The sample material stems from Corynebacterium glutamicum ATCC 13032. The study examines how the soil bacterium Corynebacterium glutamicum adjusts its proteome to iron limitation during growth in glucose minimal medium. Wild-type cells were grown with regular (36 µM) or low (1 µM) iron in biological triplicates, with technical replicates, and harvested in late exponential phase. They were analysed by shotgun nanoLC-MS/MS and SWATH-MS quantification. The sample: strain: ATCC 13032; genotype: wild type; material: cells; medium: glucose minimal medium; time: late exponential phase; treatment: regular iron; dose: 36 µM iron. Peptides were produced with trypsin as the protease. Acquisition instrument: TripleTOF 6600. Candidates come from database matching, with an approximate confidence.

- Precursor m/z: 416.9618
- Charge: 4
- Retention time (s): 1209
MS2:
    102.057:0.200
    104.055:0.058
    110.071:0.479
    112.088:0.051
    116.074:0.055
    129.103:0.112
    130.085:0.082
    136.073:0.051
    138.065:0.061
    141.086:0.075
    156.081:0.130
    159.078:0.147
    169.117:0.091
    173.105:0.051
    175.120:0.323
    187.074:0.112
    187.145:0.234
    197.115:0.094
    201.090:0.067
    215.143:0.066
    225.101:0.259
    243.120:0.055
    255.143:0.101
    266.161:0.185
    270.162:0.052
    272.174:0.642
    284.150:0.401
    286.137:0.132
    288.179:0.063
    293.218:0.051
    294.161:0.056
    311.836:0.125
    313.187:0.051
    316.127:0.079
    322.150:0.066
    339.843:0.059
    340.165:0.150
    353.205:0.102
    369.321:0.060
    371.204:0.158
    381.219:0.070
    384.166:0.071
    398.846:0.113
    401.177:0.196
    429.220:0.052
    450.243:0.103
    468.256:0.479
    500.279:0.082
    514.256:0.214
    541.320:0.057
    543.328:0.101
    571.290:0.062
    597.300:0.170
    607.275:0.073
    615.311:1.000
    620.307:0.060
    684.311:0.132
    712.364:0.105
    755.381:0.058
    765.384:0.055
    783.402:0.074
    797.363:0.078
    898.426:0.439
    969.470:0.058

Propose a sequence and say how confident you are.
#1 TLREDPADAEVPSHK (0.99)

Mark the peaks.
615.31,b5
110.07,imm(H)
468.26,y4
898.43,b8
187.15,a2
102.06,imm(E)
401.18,int RED
266.16,y2-H2O
597.30,b5-H2O
371.20,y3
129.10,y1-H2O
712.36,b6
450.24,y4-H2O
130.09,y1-NH3
500.28,b4
783.40,b7
215.14,b2
322.15,int PSH
969.47,b9
765.38,b7-H2O
112.09,imm(R-NH3)

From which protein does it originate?
Proline--tRNA ligase (proS, Q8NP31), residues 12 to 26.

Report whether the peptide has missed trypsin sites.
No cut occurred after R3, so the count is 1.

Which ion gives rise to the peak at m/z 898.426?
The peak at m/z 898.426 is assigned to b8, which represents the first 8 residues (TLREDPAD), charge 1+.